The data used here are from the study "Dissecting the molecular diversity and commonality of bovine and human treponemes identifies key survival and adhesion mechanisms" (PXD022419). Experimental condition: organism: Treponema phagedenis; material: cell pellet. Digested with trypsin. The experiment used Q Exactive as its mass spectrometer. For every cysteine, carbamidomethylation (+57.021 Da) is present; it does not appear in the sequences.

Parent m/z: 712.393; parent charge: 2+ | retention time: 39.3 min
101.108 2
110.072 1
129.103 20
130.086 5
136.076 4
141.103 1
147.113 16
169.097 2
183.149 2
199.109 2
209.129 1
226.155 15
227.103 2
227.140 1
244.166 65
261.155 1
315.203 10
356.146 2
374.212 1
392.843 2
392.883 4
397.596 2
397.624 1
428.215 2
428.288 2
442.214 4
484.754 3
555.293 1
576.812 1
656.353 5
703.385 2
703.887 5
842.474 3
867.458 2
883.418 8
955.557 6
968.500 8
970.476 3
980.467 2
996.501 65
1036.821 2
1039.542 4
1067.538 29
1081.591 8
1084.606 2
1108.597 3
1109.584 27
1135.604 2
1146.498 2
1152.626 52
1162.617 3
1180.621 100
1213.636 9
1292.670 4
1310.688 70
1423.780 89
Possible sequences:
- LPEEIREEIAPK (prob. 0.99)
PTMs: none; Chemical formula: C63H106N16O21; Calculated monoisotopic mass: 1422.7718 Da; Matched intensity: 86%; Cleavages seen: 10 of 11
Annotated peaks: 147.113 -> y1 +K, 244.166 -> y2 +P, 315.203 -> y3 +A, 428.288 -> y4 +I, 842.474 -> y7 +REE, 955.557 -> y8 +I, 1084.606 -> y9 +E, 1213.636 -> y10 +E, 1310.688 -> y11 +P, 867.458 -> b7, 996.501 -> b8 +E, 1109.584 -> b9 +I, 555.293 -> b9++, 1180.621 -> b10 +A, 129.103 -> y1-H2O, 130.086 -> y1-NH3, 226.155 -> y2-H2O, 227.140 -> y2-NH3, 1162.617 -> b10-H2O, 183.149 -> a2, 968.500 -> a8, 1081.591 -> a9, 1152.626 -> a10, 703.385 -> parent-H2O++, 1423.780 -> parent, 141.103 -> AP-CO internal, 169.097 -> AP internal, 199.109 -> PE-CO internal, 227.103 -> PE internal, 356.146 -> PEE internal, 101.108 -> imm K